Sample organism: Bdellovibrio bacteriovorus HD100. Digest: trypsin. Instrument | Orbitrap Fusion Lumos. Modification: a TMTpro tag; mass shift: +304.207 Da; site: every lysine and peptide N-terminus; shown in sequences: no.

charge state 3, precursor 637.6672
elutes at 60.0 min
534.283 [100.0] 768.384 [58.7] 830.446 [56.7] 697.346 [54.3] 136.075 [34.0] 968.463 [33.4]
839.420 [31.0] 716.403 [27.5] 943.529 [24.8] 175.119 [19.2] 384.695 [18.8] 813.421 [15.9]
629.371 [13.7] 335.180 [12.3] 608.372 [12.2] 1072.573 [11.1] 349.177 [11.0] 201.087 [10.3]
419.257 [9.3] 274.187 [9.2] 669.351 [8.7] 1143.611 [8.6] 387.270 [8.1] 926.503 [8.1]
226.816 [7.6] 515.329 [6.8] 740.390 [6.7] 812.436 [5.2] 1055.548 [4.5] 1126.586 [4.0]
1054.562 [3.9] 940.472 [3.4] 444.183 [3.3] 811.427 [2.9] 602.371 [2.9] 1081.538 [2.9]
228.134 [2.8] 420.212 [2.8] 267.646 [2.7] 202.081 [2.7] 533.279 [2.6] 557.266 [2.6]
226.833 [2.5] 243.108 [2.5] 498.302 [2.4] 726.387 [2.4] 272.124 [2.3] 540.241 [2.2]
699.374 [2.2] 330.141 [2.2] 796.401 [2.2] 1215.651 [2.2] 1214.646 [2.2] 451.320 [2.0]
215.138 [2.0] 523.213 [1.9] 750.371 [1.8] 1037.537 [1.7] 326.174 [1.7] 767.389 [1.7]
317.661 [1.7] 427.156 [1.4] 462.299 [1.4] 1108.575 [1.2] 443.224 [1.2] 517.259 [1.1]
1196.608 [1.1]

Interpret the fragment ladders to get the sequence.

Precursor (3+) at m/z 637.6672: neutral mass 1909.980 Da.

Starting from water plus a proton (19.018), the y series reads from the C-terminus:
y1 175.119: +156.101 = R
y2 274.187: +99.068 = V
y3 387.270: +113.083 = L/I
y4 515.329: +128.059 = Q
y5 629.371: +114.042 = N
y6 716.403: +87.032 = S
y7 830.446: +114.043 = N
y8 943.529: +113.083 = L/I
y9 1072.573: +129.044 = E
y10 1143.611: +71.038 = A
y11 1214.646: +71.035 = A
Beyond the last y ion, up to the whole peptide (MH+): 696.34 = a gap that this step does not resolve

The b-ion series, read from the N-terminus, with a start of 1.007 (one proton):
b1 419.257: +418.250 = N with the terminal +304.21
b2 534.283: +115.026 = D
b3 697.346: +163.063 = Y
b4 768.384: +71.038 = A
b5 839.420: +71.036 = A
b6 968.463: +129.043 = E
b7 1081.538: +113.075 = L/I

Spectrum assigned to NDYAAELNSNQLVR (calc. 1909.982 Da). The steps do not tell L from I, so the letters chosen there are not shown by the ladders.

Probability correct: 0.99
Fragment matches: 136.08 immonium Y, 175.12 y(1), 201.09 AE internal, 202.08 NS internal, 228.13 LN internal, 243.11 NQ internal, 272.12 AAE internal, 274.19 y(2), 330.14 SNQ internal, 387.27 y(3), 419.26 b(1), 443.22 SNQL internal, 444.18 NSNQ internal, 498.30 y(4)-NH3, 515.33 y(4), 517.26 b(2)-NH3, 534.28 b(2), 629.37 y(5), 669.35 a(3), 697.35 b(3), 699.37 y(6)-NH3, 716.40 y(6), 740.39 a(4), 750.37 b(4)-H2O, 768.38 b(4), 811.43 a(5), 812.44 y(7)-H2O, 813.42 y(7)-NH3, 830.45 y(7), 839.42 b(5), 926.50 y(8)-NH3, 940.47 a(6), 943.53 y(8), 968.46 b(6), 1054.56 y(9)-H2O, 1055.55 y(9)-NH3, 1072.57 y(9), 1081.54 b(7), 1126.59 y(10)-NH3, 1143.61 y(10), 1214.65 y(11), 1215.65 y(11) isotope